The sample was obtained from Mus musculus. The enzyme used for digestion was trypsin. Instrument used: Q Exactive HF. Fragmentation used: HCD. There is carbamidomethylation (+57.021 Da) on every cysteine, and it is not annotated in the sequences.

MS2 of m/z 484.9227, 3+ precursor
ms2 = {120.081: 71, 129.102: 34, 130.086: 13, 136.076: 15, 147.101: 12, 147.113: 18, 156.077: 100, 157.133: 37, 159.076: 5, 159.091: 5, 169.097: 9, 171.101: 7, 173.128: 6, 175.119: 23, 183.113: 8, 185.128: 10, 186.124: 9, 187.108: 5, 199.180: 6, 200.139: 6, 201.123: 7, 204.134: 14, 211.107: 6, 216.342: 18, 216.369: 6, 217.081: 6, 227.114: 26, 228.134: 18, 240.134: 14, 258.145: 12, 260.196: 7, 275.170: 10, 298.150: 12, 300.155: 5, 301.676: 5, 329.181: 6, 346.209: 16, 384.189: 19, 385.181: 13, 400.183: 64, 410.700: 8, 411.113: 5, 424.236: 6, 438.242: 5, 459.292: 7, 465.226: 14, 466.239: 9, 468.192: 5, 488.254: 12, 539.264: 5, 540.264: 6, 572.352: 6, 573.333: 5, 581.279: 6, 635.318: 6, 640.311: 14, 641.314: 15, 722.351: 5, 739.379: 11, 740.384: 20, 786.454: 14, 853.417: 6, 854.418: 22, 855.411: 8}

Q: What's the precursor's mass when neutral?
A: Neutral mass: 1451.746 Da; formula: (m/z − 1.00728) × 3.

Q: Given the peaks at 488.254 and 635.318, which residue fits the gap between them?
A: Observed difference: 147.064. Matching residue: phenylalanine (F). Residue mass: 147.068.

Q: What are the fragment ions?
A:
y1: 147.113
y2: 204.134
y3: 275.170
y4: 346.209
y5: 459.292
y6: 573.333
b4: 488.254
b5: 635.318
b6: 722.351
y1-H2O: 129.102
y1-NH3: 130.086
y2-H2O: 186.124
y2-NH3: 187.108
y3-NH3: 258.145
y4-NH3: 329.181
b11-NH3++: 581.279
F immonium: 120.081

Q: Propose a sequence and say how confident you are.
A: KN[Deamidated]MLFSGTNIAAGK
Confidence: high, 95%
Other contenders: none

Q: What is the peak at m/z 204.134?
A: For m/z 204.134, the assignment is y2: the last 2 residues (GK), charge 1+.

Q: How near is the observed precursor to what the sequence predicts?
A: By calculation the m/z is 484.9220, which means an error of +1.4 ppm.

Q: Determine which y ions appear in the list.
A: y1, y2, y3, y4, y5 and y6.

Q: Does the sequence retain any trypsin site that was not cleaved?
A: Cleavage did not occur after K1; the total is 1.